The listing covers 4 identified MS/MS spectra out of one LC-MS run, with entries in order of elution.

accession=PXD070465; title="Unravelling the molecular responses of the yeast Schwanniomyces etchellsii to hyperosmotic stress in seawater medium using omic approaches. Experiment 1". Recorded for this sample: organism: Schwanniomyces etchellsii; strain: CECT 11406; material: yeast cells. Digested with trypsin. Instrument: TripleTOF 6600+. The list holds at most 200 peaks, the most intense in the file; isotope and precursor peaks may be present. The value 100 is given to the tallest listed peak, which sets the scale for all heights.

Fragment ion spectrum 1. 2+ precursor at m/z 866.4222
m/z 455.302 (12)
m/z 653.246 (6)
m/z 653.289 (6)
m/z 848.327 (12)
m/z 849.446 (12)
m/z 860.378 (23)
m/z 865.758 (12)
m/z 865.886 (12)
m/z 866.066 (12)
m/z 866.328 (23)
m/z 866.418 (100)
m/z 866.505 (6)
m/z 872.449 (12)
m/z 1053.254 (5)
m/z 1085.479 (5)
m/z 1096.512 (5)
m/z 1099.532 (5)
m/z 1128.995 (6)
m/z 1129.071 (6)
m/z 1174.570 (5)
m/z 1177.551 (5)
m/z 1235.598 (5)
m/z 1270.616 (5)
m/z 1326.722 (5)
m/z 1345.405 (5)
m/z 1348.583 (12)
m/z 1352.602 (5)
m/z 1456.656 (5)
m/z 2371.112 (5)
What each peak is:
* 860.378 = y7
* 1348.583 = y12
* 455.302 = b5
* 872.449 = b9
* 1270.616 = b13
* 866.418 = precursor++
Ranked matches:
1. KAIAAC(+57.02)TGVPDGEWEK, probable
Modified residues: carbamidomethylation on C6 | Molecular formula: C75H118N20O25S | Mass error: +0.0 ppm

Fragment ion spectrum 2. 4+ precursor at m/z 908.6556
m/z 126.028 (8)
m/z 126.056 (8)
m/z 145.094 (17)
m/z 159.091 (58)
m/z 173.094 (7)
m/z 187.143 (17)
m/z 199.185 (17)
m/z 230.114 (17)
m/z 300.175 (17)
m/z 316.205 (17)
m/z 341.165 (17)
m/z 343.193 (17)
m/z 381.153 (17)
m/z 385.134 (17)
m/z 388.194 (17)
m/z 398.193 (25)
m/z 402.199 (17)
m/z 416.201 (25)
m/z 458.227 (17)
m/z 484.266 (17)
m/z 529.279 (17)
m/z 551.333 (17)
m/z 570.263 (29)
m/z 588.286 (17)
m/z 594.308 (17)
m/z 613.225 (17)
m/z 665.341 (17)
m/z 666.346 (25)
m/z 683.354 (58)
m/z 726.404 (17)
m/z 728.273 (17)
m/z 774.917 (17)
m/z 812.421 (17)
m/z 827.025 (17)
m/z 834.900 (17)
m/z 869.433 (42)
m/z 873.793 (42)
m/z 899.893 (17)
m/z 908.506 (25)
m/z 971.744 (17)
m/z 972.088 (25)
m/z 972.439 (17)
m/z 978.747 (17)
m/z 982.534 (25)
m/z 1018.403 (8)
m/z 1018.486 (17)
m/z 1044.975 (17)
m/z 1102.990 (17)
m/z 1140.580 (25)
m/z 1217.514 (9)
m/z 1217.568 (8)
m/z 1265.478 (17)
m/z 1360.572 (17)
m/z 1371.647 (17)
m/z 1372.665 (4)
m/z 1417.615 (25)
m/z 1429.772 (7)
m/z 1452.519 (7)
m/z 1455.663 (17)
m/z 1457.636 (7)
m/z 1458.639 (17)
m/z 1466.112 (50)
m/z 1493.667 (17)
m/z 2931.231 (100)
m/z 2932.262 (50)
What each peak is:
* 812.421 = y8
* 869.433 = y9
* 982.534 = y10
* 1140.580 = y12
* 1371.647 = y14
* 1044.975 = y21++
* 1217.514 = y24++
* 1417.615 = y28++
* 2931.231 = y29
* 1466.112 = y29++
* 173.094 = b2
* 416.201 = b4
* 588.286 = b6
* 398.193 = y8-NH3++
* 1457.636 = y29-NH3++
* 341.165 = b3-H2O
* 570.263 = b6-H2O
* 683.354 = b7-H2O
* 145.094 = a2
* 388.194 = a4
* 230.114 = internal GAT
* 385.134 = internal PDGD
* 159.091 = Imm-W
Ranked matches:
1. ATWGATIPDGDIDDDNNGHGTHC(+57.02)AGTIGSSSYGIAK, probable
Modified residues: carbamidomethylation on C23 | Molecular formula: C151H227N45O58S | Mass error: +0.4 ppm

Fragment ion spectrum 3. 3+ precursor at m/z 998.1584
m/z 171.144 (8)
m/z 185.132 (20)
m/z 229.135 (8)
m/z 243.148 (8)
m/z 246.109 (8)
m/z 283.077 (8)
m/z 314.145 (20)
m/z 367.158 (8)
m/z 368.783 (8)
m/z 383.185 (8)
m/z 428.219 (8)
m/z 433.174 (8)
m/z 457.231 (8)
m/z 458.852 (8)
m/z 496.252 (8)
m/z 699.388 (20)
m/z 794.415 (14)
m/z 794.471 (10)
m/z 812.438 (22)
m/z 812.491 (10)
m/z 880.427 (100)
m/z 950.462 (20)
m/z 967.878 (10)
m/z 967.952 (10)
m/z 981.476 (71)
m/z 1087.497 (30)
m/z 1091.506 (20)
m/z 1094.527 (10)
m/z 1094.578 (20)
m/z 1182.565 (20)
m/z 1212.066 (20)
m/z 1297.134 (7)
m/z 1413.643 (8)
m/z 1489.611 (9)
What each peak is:
* 496.252 = y4
* 880.427 = y8
* 981.476 = y9
* 1094.578 = y10
* 1212.066 = y22++
* 1297.134 = y24++
* 185.132 = b2
* 812.438 = b8
* 383.185 = y7-H2O++
* 428.219 = internal QGLE
Ranked matches:
1. AISQGLEIPKDDPFDSNAITPGTEFMAK, probable
Modified residues: none | Molecular formula: C132H206N32O45S | Mass error: -0.1 ppm

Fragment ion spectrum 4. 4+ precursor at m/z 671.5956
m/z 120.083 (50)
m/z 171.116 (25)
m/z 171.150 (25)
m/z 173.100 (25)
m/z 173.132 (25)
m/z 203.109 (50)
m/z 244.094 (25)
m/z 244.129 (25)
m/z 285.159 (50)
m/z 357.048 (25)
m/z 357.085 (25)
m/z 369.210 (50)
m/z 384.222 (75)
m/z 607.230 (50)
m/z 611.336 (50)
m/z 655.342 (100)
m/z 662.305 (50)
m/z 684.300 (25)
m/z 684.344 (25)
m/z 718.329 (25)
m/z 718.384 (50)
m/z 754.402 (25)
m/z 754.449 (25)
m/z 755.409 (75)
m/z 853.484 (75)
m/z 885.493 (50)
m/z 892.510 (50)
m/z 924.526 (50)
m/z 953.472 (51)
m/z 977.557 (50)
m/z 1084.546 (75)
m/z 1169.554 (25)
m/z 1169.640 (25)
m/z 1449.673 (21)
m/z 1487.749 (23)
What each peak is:
* 655.342 = y6
* 754.402 = y7
* 853.484 = y8
* 924.526 = y9
* 285.159 = b3
* 384.222 = b4
* 1084.546 = b12
* 953.472 = b11-H2O
* 244.129 = internal SGV
Ranked matches:
1. NGLVDASGVASLLATTEC(+57.02)AVVDAPQPK, probable
Modified residues: carbamidomethylation on C18 | Molecular formula: C114H191N31O41S | Mass error: -0.1 ppm